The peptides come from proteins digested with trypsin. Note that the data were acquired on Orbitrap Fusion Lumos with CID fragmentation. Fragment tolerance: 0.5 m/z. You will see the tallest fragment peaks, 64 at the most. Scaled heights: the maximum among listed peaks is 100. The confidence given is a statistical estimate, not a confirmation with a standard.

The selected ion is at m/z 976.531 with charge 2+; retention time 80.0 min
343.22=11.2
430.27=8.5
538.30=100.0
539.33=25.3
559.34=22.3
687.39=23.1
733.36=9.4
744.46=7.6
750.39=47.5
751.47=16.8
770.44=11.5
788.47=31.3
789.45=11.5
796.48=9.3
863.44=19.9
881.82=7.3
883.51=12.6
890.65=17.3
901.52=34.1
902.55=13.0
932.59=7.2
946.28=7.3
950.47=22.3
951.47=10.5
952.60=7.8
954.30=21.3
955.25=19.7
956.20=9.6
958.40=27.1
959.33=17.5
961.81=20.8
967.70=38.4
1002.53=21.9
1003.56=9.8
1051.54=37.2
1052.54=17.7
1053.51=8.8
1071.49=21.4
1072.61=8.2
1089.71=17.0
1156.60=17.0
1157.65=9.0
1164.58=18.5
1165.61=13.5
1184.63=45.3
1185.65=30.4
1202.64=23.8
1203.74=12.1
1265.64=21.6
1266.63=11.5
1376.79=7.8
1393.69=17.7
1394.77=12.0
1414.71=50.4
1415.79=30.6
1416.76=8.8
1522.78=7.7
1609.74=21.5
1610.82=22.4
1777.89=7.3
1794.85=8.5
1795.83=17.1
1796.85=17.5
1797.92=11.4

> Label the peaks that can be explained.
m/z 538.30: y4+
m/z 750.39: y6+
m/z 863.44: y7+
m/z 950.47: y8+
m/z 1051.54: y9+
m/z 1164.58: y10+
m/z 1265.64: y11+
m/z 1393.69: y12+
m/z 1522.78: y13+
m/z 1609.74: y14+
m/z 343.22: b1+
m/z 430.27: b2+
m/z 559.34: b3+
m/z 687.39: b4+
m/z 788.47: b5+
m/z 901.52: b6+
m/z 1002.53: b7+
m/z 1089.71: b8+
m/z 1202.64: b9+
m/z 1414.71: b11+
m/z 1777.89: b14+
m/z 733.36: y6-NH3+
m/z 932.59: y8-H2O+
m/z 1376.79: y12-NH3+
m/z 796.48: y14-H2O++
m/z 770.44: b5-H2O+
m/z 883.51: b6-H2O+
m/z 1071.49: b8-H2O+
m/z 1184.63: b9-H2O+
m/z 967.70: precursor-H2O++
m/z 539.33: y4+ M+1
m/z 751.47: y6+ M+1
m/z 789.45: b5+ M+1
m/z 902.55: b6+ M+1
m/z 951.47: y8+ M+1
m/z 1003.56: b7+ M+1
m/z 1052.54: y9+ M+1
m/z 1165.61: y10+ M+1
m/z 1185.65: b9-H2O+ M+1
m/z 1203.74: b9+ M+1
m/z 1266.63: y11+ M+1
m/z 1394.77: y12+ M+1
m/z 1415.79: b11+ M+1
m/z 1610.82: y14+ M+1

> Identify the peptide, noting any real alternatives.
[TMT6plex]-LSEQTITSLPDSYLR (99%)